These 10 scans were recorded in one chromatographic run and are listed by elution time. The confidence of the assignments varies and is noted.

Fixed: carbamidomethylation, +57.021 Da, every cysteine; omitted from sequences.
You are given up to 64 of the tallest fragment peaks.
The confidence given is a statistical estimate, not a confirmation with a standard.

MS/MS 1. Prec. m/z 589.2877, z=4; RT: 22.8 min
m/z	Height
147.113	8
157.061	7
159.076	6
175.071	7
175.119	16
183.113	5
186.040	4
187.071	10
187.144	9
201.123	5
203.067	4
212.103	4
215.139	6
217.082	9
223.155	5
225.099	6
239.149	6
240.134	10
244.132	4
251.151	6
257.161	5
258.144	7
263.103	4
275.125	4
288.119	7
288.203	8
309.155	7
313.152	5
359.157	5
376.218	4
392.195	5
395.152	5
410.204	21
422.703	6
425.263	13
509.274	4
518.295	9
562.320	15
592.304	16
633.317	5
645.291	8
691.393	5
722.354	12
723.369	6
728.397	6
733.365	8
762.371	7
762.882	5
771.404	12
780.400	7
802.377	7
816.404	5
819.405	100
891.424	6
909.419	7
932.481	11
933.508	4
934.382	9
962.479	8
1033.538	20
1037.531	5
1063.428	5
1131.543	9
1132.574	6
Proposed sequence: AN[+0.9840]SSEVSHPPNTVTIPCHHIR, good
Calculated mass: 2353.1233 Da
Protein match: Woronin body major protein (MMYC01_210420, A0A175VPL2)
Assignments: 175.119: y1, 288.203: y2, 425.263: y3, 562.320: y4, 722.354: y5, 819.405: y6, 410.204: y6^2, 932.481: y7, 1033.538: y8, 771.404: y13^2, 187.071: b2, 802.377: y6-NH3, 159.076: a2, 157.061: int. SS-H2O, 175.071: int. SS, 183.113: int. TV-H2O, 187.144: int. TI-CO, 201.123: int. TV, 203.067: int. N[+0.9840]S, 212.103: int. PN, 215.139: int. TI, 217.082: int. SE, 223.155: int. HI-CO, 225.099: int. SH, 251.151: int. HI, 275.125: int. HH, 309.155: int. PPN, 313.152: int. PNT, 395.152: int. PCH, 509.274: int. PPNTV, 645.291: int. PCHHI

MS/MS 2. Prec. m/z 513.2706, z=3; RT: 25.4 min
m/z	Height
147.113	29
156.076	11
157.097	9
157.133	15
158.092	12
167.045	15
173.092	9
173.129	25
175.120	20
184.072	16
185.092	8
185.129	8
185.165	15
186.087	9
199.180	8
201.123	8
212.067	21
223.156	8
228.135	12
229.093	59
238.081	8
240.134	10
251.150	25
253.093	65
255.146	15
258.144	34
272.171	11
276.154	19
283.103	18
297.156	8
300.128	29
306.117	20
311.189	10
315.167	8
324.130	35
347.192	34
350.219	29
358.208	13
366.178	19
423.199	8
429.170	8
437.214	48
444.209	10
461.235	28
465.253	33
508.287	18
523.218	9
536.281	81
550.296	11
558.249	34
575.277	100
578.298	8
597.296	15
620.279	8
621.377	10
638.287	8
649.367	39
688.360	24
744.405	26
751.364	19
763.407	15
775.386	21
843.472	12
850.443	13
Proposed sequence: VLHDALNSINNAEK, firm
Calculated mass: 1536.7896 Da
Protein match: 40S ribosomal protein S22 (MMYC01_208486, A0A175VRR2)
Assignments: 147.113: y1, 276.154: y2, 347.192: y3, 461.235: y4, 575.277: y5, 688.360: y6, 775.386: y7, 350.219: b3, 536.281: b5, 649.367: b6, 763.407: b7, 850.443: b8, 258.144: y2-H2O, 444.209: y4-NH3, 558.249: y5-NH3, 185.165: a2, 508.287: a5, 157.133: int. AL-CO, 158.092: int. NA-CO, 173.129: int. SI-CO, 185.129: int. AL, 186.087: int. NA, 201.123: int. SI, 223.156: int. LH-CO, 228.135: int. LN, 229.093: int. NN, 251.150: int. LH, 253.093: int. HD, 297.156: int. LNS-H2O, 300.128: int. NNA, 315.167: int. LNS, 324.130: int. HDA, 366.178: int. LHD, 429.170: int. NNAE, 437.214: int. LHDA

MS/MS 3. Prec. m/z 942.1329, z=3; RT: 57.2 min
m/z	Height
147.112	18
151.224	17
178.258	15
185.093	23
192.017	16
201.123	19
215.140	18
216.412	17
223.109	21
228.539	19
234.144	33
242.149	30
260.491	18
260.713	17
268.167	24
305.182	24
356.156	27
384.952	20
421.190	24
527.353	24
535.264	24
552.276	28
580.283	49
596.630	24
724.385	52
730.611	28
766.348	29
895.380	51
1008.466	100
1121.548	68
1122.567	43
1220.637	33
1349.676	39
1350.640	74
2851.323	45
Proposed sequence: TQNVHGEEIIVTTTSQFEQQTFASK isolated at M+1, good
Calculated mass: 2822.3723 Da
Protein match: Pre-mRNA-processing-splicing factor 8 (MMYC01_208153, A0A175VTD3)
Assignments: 147.112: y1, 234.144: y2, 305.182: y3, 1122.567: y20^2, 580.283: b5, 766.348: b7, 895.380: b8, 1008.466: b9, 1121.548: b10, 1220.637: b11, 552.276: b10-H2O^2, 201.123: int. VT

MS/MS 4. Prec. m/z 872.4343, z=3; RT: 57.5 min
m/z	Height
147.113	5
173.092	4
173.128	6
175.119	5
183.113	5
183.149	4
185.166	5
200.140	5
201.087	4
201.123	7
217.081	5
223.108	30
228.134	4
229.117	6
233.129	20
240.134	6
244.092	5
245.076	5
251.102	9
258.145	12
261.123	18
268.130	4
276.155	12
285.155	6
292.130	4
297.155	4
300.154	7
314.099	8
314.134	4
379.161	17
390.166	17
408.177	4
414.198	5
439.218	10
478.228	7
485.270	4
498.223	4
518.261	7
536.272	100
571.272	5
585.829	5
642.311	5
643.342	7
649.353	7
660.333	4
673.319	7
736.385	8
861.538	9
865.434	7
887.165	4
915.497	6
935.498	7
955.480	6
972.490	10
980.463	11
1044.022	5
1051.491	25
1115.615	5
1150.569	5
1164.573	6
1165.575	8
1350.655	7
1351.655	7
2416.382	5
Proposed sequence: SYQVSLKDQTAEVIADESLPYEK isolated at M+2, firm
Calculated mass: 2612.2857 Da
Protein match: Metal homeostasis factor ATX1 (MMYC01_201985, A0A175WGX6)
Assignments: 147.113: y1, 276.155: y2, 439.218: y3, 536.272: y4, 649.353: y5, 736.385: y6, 865.434: y7, 980.463: y8, 1051.491: y9, 1164.573: y10, 251.102: b2, 379.161: b3, 478.228: b4, 1150.569: b10, 1350.655: b12, 258.145: y2-H2O, 518.261: y4-H2O, 660.333: b6-H2O, 223.108: a2, 173.092: int. TA, 173.128: int. SL-CO, 183.113: int. SL-H2O, 200.140: int. QV-CO, 201.087: int. AE, 201.123: int. SL, 217.081: int. ES, 228.134: int. QV, 229.117: int. EV, 233.129: int. PY-CO, 244.092: int. DQ, 245.076: int. DE, 261.123: int. PY, 292.130: int. YQ, 300.154: int. AEV, 390.166: int. PYE, 485.270: int. LKDQ, 1165.575: y10 isotope, 1351.655: b12 isotope

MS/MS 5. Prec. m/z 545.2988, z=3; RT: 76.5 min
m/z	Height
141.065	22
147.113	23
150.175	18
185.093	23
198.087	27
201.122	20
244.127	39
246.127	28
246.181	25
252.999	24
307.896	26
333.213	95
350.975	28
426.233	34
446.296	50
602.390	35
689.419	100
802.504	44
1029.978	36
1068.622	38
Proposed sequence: GTGLTECILSGVLSVK, good
Calculated mass: 1632.8757 Da
Protein match: Rab GDP dissociation inhibitor (MMYC01_210451, A0A175VNN4)
Assignments: 147.113: y1, 246.181: y2, 333.213: y3, 446.296: y4, 602.390: y6, 689.419: y7, 802.504: y8, 141.065: b2-H2O, 198.087: b3-H2O, 201.122: int. LS, 244.127: int. SGV

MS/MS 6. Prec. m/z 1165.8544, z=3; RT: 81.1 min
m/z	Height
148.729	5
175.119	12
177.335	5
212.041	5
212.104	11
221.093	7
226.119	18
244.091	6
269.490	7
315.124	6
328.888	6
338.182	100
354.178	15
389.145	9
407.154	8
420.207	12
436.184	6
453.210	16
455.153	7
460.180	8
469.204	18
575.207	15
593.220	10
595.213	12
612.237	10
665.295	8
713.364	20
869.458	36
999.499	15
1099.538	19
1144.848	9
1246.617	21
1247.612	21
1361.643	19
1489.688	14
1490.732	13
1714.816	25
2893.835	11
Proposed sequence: EGYGADVLYEPNNGNDAPQQDFTEGVFIDYR isolated at M+2, fair; or EGYGADVLYEPNN[+0.9840]GNDAPQQDFTEGVFIDYR isolated at M+1, speculative
Deamidation and a 13C precursor both add about 1 Da.
Protein match: Beta-glucosidase cel3A (MMYC01_203189, A0A175WCP3)
Assignments for the first candidate: 175.119: y1, 338.182: y2, 453.210: y3, 713.364: y5, 869.458: y7, 1099.538: y9, 1246.617: y10, 1361.643: y11, 1489.688: y12, 1714.816: y14, 407.154: b4, 593.220: b6, 436.184: y3-NH3, 389.145: b4-H2O, 460.180: b5-H2O, 575.207: b6-H2O, 212.104: int. PN, 221.093: int. GY, 226.119: int. PQ, 244.091: int. QD, 354.178: int. PQQ, 469.204: int. PQQD, 612.237: int. PNNGND, 1247.612: y10 isotope

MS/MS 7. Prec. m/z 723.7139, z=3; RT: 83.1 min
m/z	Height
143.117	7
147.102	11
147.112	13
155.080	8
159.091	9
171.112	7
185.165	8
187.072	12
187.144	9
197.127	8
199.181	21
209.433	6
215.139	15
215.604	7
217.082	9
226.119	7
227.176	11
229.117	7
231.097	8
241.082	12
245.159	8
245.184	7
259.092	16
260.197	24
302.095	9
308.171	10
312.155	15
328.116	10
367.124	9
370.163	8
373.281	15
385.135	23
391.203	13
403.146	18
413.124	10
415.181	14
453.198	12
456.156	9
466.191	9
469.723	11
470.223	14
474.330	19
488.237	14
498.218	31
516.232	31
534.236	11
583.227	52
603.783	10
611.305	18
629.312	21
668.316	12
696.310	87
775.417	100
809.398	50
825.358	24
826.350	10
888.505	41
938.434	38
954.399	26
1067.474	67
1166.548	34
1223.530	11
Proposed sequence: LGHCDLIEEVLIGEDTLIK isolated at M+2, firm
Calculated mass: 2166.1242 Da
Protein match: T-complex protein 1 subunit beta (MMYC01_208940, A0A175VTQ2)
Assignments: 147.112: y1, 260.197: y2, 373.281: y3, 187.144: y3^2, 474.330: y4, 775.417: y7, 888.505: y8, 171.112: b2, 308.171: b3, 583.227: b5, 696.310: b6, 809.398: b7, 938.434: b8, 469.723: b8^2, 1067.474: b9, 534.236: b9^2, 1166.548: b10, 143.117: a2, 668.316: a6, 187.072: int. GE, 197.127: int. TL-H2O, 199.181: int. LI-CO, 215.139: int. TL, 217.082: int. DT, 227.176: int. LI, 229.117: int. DL, 231.097: int. EE-CO, 241.082: int. EE-H2O, 259.092: int. EE, 302.095: int. GED, 403.146: int. GEDT, 413.124: int. HCD, 415.181: int. IGED, 470.223: b8^2 isotope

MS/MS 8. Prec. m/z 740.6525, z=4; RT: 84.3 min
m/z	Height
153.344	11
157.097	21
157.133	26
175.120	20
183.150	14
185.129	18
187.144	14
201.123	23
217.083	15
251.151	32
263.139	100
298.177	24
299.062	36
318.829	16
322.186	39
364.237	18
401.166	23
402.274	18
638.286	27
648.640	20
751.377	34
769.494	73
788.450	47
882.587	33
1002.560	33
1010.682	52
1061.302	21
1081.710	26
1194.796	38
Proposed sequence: IHQSGDLANLDGLDDEALAKLPSLLALR isolated at M+1, good
Calculated mass: 2957.5822 Da
Protein match: uS12 prolyl 3,4-dihydroxylase (MMYC01_207499, A0A175VV20)
Assignments: 175.120: y1, 769.494: y7, 882.587: y8, 1010.682: y9, 1081.710: y10, 1194.796: y11, 251.151: b2, 638.286: b6, 751.377: b7, 298.177: int. LPS, 401.166: int. DGLD

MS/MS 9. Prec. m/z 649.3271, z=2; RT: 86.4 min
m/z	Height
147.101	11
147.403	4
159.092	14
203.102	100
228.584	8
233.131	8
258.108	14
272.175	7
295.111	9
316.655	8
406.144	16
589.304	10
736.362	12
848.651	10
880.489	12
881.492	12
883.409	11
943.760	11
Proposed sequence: LAFQEFM[+15.9949]IVPS, fair
Assignments: 203.102: y2, 589.304: b5, 736.362: b6, 883.409: b7, 258.108: int. QE, 295.111: int. FM[+15.9949]

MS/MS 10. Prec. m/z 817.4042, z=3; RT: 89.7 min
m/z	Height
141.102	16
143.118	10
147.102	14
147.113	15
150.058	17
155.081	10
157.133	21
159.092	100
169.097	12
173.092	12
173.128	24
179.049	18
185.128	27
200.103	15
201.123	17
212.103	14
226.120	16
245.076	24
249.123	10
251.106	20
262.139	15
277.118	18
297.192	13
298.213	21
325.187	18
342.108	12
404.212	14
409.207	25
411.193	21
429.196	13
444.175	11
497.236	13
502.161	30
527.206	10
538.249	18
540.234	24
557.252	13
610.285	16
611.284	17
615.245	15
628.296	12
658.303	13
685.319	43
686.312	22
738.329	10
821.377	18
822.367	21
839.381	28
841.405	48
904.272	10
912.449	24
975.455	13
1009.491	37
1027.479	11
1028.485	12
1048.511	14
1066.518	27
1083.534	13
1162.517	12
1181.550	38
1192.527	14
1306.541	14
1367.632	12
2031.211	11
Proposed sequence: QAIDEAQTILWN[+0.9840]GPAGVFEFDK, good
Calculated mass: 2449.1802 Da
Protein match: Phosphoglycerate kinase (MMYC01_206016, A0A175W3X8)
Assignments: 147.113: y1, 262.139: y2, 409.207: y3, 538.249: y4, 685.319: y5, 841.405: y7, 912.449: y8, 1009.491: y9, 1066.518: y10, 1181.550: y11, 1367.632: y12, 200.103: b2, 557.252: b5, 628.296: b6, 1048.511: y10-H2O, 411.193: b4-NH3, 540.234: b5-NH3, 610.285: b6-H2O, 738.329: b7-H2O, 839.381: b8-H2O, 141.102: int. PA-CO, 155.081: int. GP, 157.133: int. AI-CO, 169.097: int. PA, 185.128: int. AI, 226.120: int. GPA, 245.076: int. DE, 249.123: int. FE-CO, 277.118: int. FE, 325.187: int. PAGV, 429.196: int. AIDE, 444.175: int. DEAQ, 159.092: imm(W)

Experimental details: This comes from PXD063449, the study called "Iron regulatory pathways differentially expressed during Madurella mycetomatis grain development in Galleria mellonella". Species: Madurella mycetomatis. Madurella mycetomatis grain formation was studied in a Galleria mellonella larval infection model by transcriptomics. Recorded for this sample: strain: MM55; material: mycelia; treatment: iron limitation; time: 7 days; medium: iron-deplete yeast nitrogen base with glucose and glutamine, pH 6.5; extract: SDS lysate, FASP tryptic digest. Cleaved with trypsin. MS instrument: Q Exactive | fragmentation: HCD.